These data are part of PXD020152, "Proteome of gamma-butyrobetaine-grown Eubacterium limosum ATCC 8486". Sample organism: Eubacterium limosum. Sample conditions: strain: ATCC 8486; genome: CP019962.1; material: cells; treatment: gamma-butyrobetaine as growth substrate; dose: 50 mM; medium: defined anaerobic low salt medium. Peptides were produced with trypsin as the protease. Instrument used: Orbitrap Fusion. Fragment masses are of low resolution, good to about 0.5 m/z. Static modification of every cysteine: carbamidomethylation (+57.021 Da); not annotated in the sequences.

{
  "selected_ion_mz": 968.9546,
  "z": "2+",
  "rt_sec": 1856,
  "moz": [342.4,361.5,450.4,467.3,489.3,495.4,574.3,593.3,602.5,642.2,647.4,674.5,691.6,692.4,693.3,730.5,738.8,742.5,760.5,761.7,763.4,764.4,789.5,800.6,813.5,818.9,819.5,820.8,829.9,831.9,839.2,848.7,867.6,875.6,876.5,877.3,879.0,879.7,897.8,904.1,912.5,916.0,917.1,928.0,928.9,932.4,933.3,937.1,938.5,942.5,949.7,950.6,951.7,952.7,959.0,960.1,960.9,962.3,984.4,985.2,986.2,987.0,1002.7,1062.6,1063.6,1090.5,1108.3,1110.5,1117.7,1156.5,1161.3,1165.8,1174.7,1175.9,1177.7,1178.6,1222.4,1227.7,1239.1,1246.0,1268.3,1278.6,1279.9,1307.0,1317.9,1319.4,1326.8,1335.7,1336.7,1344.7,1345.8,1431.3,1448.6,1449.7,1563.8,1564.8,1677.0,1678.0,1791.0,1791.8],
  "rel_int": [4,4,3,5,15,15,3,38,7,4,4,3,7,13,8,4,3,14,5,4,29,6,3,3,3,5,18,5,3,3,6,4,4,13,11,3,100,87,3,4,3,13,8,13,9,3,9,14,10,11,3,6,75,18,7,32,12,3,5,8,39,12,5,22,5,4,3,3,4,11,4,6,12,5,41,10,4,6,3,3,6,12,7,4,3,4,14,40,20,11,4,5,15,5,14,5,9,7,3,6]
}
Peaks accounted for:
- 489.3: b4
- 574.3: a5
- 593.3: y5
- 602.5: b5
- 674.5: y6-18
- 692.4: y6
- 742.5: b7-18
- 760.5: b7
- 763.4: y7
- 764.4: y7 iso1
- 875.6: b8
- 876.5: y8
- 912.5: y17^2
- 932.4: b9
- 960.1: precursor-18^2
- 1062.6: y10
- 1063.6: y10 iso1
- 1174.7: b11
- 1177.7: y11
- 1178.6: y11 iso1
- 1227.7: b12-18
- 1278.6: y12
- 1326.8: b13-18
- 1335.7: y13
- 1336.7: y13 iso1
- 1344.7: b13
- 1345.8: b13 iso1
- 1563.8: y15
- 1564.8: y15 iso1
- 1677.0: y16
- 1678.0: y16 iso1
- 1791.0: b17
Proposed peptides:
#1 LM(ox)IDLGTN(deam)GEIAVGNCDK (0.99)
Elemental formula: C79H133N21O31S2
Monoisotopic mass: 1935.8918 Da
Precursor error: +1.5 ppm